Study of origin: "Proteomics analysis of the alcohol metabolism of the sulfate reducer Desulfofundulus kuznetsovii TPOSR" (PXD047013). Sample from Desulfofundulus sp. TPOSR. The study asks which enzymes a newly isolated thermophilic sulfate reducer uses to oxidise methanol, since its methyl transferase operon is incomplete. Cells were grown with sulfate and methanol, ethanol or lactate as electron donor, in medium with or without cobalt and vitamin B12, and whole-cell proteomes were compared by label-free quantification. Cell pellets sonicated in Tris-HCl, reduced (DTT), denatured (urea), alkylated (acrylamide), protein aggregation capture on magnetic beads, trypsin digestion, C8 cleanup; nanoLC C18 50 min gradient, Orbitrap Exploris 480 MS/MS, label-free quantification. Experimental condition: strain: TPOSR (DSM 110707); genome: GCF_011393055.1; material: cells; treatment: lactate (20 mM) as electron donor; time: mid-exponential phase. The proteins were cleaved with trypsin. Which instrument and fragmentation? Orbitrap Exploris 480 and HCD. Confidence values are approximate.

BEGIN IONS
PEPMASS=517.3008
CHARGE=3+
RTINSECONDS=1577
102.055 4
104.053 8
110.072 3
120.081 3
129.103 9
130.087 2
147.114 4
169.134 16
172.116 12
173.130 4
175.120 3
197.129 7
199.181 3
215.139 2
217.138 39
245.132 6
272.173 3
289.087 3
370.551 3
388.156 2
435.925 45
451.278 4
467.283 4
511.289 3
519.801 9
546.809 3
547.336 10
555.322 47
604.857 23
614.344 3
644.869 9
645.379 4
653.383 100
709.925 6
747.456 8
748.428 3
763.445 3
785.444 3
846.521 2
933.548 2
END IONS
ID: MLPVAHVFNRLPR (0.99)
PTMs: none
Formula: C71H116N22O15S
Bonds covered: 8 of 12
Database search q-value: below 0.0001
Source protein: Chemotaxis protein CheA (SAMN02745219_02756, A0A1M6K131)
Order not shown by the fragments: V7-L11
Ions assigned:
175.120	y1
272.173	y2
451.278	y7(2+)
519.801	y8(2+)
555.322	y9(2+)
604.857	y10(2+)
653.383	y11(2+)
435.925	y11(3+)
709.925	y12(2+)
245.132	b2
785.444	y6-17
546.809	y9-17(2+)
644.869	y11-17(2+)
217.138	a2
169.134	PV-28 internal
197.129	PV internal
104.053	imm(M)
110.072	imm(H)
120.081	imm(F)